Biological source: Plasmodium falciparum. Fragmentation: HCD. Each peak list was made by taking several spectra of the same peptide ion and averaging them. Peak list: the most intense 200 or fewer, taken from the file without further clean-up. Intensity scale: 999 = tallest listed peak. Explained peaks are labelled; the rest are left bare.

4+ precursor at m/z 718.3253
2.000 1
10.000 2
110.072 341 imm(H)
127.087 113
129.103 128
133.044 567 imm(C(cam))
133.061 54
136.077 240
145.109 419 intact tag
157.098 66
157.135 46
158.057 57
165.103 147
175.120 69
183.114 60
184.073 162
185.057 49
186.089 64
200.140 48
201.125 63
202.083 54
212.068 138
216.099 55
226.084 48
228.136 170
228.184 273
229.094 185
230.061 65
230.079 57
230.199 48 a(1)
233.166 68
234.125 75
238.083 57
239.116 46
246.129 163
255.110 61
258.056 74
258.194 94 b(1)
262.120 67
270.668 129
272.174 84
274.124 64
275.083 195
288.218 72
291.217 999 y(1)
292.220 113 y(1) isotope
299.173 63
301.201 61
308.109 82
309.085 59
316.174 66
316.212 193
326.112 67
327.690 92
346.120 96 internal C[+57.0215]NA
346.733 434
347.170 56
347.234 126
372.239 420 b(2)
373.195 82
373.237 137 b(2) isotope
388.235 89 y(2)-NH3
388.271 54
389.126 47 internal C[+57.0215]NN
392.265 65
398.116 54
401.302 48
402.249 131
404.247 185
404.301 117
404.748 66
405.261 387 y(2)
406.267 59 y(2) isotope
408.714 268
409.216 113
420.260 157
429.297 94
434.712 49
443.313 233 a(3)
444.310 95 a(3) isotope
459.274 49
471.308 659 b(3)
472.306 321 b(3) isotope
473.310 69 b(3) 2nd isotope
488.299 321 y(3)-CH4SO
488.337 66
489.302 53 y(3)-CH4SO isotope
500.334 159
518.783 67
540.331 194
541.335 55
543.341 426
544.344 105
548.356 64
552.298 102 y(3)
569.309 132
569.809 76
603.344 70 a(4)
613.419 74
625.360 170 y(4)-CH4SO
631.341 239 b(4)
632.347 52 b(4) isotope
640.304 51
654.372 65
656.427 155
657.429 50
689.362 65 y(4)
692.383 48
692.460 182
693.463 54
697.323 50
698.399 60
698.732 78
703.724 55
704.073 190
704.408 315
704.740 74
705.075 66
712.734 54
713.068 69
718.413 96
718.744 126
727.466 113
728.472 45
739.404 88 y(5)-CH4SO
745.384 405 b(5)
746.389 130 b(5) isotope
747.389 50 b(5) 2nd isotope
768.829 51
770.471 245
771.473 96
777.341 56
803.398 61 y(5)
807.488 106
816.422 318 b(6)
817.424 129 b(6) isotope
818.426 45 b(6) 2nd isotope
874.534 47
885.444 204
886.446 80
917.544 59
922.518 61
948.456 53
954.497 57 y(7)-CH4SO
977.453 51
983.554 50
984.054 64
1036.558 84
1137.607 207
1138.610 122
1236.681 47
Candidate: [+144.1021]-LNVC[+57.0215]NAC[+57.0215]LFC[+57.0215]NNNNSQNHM[+15.9949]NK[+144.1021]
ID confidence: confident, 99%
Competing matches: none in contention
Modifications: an iTRAQ 4-plex tag on the N-terminus, carbamidomethylation on C4, carbamidomethylation on C7, carbamidomethylation on C10, oxidation on M19 and an iTRAQ 4-plex tag on K21
Chemical formula: C109[13C]6H184N38[15N]2O38S4
Calculated monoisotopic mass: 2869.2720 Da
Share of listed intensity explained: 40%
Backbone bonds with an ion: 11 of 20
Residues whose order the peaks leave open: C7-Q16